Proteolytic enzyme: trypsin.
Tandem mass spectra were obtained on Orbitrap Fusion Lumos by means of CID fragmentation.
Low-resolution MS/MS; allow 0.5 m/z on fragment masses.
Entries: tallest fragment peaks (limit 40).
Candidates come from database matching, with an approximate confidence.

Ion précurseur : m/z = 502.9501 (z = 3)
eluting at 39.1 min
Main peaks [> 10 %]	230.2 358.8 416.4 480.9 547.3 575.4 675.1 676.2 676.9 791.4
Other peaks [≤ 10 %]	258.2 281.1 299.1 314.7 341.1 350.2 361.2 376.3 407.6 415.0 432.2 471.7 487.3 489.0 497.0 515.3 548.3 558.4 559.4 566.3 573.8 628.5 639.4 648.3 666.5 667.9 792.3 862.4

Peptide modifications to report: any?
The answer is yes: a TMT 6/10/11-plex tag on the N-terminus and a TMT 6/10/11-plex tag on K9.

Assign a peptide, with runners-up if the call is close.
{"(tmt)-MADEDALRK(tmt)": "99%"}

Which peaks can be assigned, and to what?
y1 (376.3), y4(2+) (358.8), y5(2+) (416.4), y6(2+) (480.9), y8(2+) (573.8), b1 (361.2), b2 (432.2), b3 (547.3), b5 (791.4), b6 (862.4), b8(2+) (566.3), y2-17 (515.3), y3-17 (628.5), b3 iso1 (548.3), b5 iso1 (792.3)

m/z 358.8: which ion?
Peak at m/z 358.8, assigned y4(2+): the last 4 residues (ALRK), charge 2+.